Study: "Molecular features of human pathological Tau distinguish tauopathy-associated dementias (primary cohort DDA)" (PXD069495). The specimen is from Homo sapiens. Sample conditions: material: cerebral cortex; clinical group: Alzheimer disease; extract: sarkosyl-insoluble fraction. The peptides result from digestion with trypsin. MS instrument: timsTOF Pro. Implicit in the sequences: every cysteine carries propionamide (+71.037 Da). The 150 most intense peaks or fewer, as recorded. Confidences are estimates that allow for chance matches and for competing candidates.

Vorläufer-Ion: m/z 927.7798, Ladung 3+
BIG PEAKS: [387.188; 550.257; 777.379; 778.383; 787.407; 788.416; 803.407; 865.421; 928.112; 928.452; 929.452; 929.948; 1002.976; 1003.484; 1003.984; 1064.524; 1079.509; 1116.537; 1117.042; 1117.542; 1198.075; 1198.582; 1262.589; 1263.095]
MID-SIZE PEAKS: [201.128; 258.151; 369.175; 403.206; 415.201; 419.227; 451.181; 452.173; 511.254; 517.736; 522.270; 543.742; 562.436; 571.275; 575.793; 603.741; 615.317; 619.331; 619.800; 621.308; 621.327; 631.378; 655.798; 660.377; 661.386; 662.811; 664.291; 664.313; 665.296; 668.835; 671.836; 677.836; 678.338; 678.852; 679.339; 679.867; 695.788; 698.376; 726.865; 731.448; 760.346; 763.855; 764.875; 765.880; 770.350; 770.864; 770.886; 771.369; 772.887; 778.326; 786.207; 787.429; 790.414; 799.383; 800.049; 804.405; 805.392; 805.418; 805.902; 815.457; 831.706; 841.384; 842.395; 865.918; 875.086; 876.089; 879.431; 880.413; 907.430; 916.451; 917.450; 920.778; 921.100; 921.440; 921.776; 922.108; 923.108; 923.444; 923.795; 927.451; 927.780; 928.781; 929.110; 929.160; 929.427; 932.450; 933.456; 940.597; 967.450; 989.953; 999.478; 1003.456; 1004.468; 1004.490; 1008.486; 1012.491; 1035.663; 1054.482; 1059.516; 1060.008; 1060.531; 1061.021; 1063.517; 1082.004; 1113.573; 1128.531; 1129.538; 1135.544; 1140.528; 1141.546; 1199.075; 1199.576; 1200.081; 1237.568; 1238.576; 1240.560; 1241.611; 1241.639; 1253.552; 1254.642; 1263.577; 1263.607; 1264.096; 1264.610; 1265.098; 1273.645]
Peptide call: SAVEYNIFEGM[+15.9949]ECHGSPLVVISQGK
Match probability: 90%
Calculated mass: 2780.3150 Da
Share of listed intensity explained: 33%
Bond coverage: 11 of 24
Stretches of unproven order: S1-A2, E9-E12, C13-S16, P17-V19, V20-I21, S22-K25
Ions assigned:
- 419.227: y4
- 631.378: y6
- 940.597: y9
- 698.376: y13++
- 929.427: y17++
- 1002.976: y18++
- 1059.516: y19++
- 1116.537: y20++
- 1198.075: y21++
- 1262.589: y22++
- 875.086: y23+++
- 387.188: b4
- 550.257: b5
- 664.291: b6
- 777.379: b7
- 369.175: b4-H2O
- 760.346: b7-NH3
- 907.430: b8-NH3
- 927.780: p+++
- 778.383: b7 13C
- 928.112: p+++ 13C
- 1003.484: y18++ 13C
- 1003.984: y18++ 13C2
- 1004.490: y18++ 13C3
- 1117.042: y20++ 13C
- 1117.542: y20++ 13C2
- 1198.582: y21++ 13C
- 1199.075: y21++ 13C2
- 1199.576: y21++ 13C3
- 1263.095: y22++ 13C
- 1263.607: y22++ 13C2
Probable co-eluting peptide: AYHEQLSVAEITNACFEPANQM[+15.9949]VK, 3+, precursor 927.45. Ions: y7 803.407, b8 928.452, y8 932.450, b10 1128.531, b11 1241.611